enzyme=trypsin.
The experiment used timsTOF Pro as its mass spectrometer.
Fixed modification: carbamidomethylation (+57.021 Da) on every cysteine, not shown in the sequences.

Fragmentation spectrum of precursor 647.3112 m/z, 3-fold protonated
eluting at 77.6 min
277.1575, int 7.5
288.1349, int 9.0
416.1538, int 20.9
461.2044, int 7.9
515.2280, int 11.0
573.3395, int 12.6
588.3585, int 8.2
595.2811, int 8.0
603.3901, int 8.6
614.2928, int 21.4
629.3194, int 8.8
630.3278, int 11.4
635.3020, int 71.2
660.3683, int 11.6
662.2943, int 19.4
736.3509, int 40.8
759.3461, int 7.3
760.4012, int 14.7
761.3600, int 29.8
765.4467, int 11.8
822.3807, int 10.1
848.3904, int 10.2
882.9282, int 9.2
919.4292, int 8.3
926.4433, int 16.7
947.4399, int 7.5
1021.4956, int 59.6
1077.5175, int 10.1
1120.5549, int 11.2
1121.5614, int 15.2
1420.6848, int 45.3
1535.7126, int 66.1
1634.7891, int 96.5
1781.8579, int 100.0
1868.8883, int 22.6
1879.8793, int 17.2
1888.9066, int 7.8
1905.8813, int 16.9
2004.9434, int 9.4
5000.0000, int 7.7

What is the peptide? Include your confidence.
ASFVDYHVWVTPFDEK 99%

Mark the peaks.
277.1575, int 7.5 unassigned
288.1349, int 9.0 b3-H2O
416.1538, int 20.9 internal DYH
461.2044, int 7.9 internal TPFD
515.2280, int 11.0 internal VDYH
573.3395, int 12.6 unassigned
588.3585, int 8.2 unassigned
595.2811, int 8.0 unassigned
603.3901, int 8.6 unassigned
614.2928, int 21.4 unassigned
629.3194, int 8.8 y10++
630.3278, int 11.4 unassigned
635.3020, int 71.2 y5
660.3683, int 11.6 unassigned
662.2943, int 19.4 unassigned
736.3509, int 40.8 y6
759.3461, int 7.3 unassigned
760.4012, int 14.7 unassigned
761.3600, int 29.8 unassigned
765.4467, int 11.8 unassigned
822.3807, int 10.1 unassigned
848.3904, int 10.2 unassigned
882.9282, int 9.2 unassigned
919.4292, int 8.3 b8
926.4433, int 16.7 unassigned
947.4399, int 7.5 unassigned
1021.4956, int 59.6 y8
1077.5175, int 10.1 unassigned
1120.5549, int 11.2 y9
1121.5614, int 15.2 y9 isotope
1420.6848, int 45.3 y11
1535.7126, int 66.1 y12
1634.7891, int 96.5 y13
1781.8579, int 100.0 y14
1868.8883, int 22.6 y15
1879.8793, int 17.2 unassigned
1888.9066, int 7.8 unassigned
1905.8813, int 16.9 unassigned
2004.9434, int 9.4 unassigned
5000.0000, int 7.7 unassigned

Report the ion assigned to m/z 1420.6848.
The peak at m/z 1420.6848 is y11: the last 11 residues (YHVWVTPFDEK), charge 1+.